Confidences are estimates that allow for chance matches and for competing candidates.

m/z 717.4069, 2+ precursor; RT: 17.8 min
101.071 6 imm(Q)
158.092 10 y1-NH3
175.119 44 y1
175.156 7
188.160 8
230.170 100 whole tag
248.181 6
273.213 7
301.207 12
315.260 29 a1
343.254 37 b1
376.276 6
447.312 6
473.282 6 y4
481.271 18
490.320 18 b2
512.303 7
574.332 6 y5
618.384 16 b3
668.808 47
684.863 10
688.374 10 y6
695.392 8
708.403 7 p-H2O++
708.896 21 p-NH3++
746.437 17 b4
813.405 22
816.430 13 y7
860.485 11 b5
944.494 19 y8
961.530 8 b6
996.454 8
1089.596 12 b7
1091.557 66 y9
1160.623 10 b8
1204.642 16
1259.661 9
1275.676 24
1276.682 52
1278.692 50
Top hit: (tmt)-IFQQNTQAVR, probability 99%
Modifications: a TMT 6/10/11-plex tag on the N-terminus
Formula: C60[13C]4H105N18[15N]O18
Backbone bonds with an ion: 9 of 9
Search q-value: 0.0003
Order taken from the database: none

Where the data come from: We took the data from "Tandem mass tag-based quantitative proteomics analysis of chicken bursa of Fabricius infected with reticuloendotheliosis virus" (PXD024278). The sample derives from Gallus gallus. Experimental condition: strain: specific-pathogen-free chicken; material: bursa of Fabricius; fraction: 8. Digestion of the proteins employed trypsin. MS2 spectra: HCD, acquired on Q Exactive Plus.